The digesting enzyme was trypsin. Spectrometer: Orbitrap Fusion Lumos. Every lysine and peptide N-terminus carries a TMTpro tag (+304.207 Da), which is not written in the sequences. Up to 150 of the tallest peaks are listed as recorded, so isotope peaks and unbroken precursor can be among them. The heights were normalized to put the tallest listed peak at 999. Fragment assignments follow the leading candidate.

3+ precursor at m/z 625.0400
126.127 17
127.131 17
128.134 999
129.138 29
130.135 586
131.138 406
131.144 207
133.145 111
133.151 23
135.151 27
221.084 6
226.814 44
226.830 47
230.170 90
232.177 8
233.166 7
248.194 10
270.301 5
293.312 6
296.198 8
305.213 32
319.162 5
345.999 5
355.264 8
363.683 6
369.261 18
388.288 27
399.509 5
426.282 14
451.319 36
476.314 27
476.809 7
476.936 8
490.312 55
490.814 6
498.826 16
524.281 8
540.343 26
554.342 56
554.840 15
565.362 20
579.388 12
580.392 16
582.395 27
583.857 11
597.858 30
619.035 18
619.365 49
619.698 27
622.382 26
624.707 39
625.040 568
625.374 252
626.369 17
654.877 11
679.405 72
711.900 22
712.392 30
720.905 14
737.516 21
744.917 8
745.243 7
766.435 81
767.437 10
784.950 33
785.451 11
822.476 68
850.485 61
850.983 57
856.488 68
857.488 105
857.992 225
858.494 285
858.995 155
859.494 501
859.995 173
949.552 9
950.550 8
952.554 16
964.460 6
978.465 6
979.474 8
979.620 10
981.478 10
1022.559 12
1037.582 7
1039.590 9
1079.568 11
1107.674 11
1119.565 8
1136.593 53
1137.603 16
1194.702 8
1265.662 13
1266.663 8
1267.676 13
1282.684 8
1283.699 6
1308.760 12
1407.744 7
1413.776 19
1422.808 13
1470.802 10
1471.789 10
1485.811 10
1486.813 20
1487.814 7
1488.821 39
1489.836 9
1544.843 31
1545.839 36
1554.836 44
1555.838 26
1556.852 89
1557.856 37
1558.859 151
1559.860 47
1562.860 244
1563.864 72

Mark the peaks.
451.32 is y1, 565.36 is y2, 622.38 is y3, 679.41 is y4, 766.44 is y5, 1022.56 is y7, 1079.57 is y8, 1136.59 is y9, 737.52 is b1, 369.26 is b1++, 426.28 is b3++, 979.62 is b4, 490.31 is b4++, 1107.67 is b5, 554.34 is b5++, 1194.70 is b6, 597.86 is b6++, 1308.76 is b8, 654.88 is b8++, 711.90 is b9++, 1119.57 is y9-NH3, 619.04 is precursor-H2O+++, 619.37 is precursor-NH3+++, 625.04 is precursor+++, 305.21 is cleaved tag, 126.13 is tag reporter, 127.13 is tag reporter, 128.13 is tag reporter, 129.14 is tag reporter, 130.14 is tag reporter, 131.14 is tag reporter, 131.14 is tag reporter, 133.15 is tag reporter, 133.15 is tag reporter, 135.15 is tag reporter, 490.81 is b4++ isotope, 554.84 is b5++ isotope, 619.70 is precursor-NH3+++ isotope, 625.37 is precursor+++ isotope, 767.44 is y5 isotope, 1137.60 is y9 isotope

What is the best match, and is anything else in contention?
KGGQQSGGNK
Confidence in the match: confident

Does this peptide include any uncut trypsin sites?
Missed cleavage count: 1; located after K1.

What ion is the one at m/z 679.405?
The identity of the m/z 679.405 peak is y4: the last 4 residues (GGNK), charge 1+.

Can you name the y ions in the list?
y1, y2, y3, y4, y5, y7, y8 and y9.

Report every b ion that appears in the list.
b1, b3, b4, b5, b6, b8 and b9.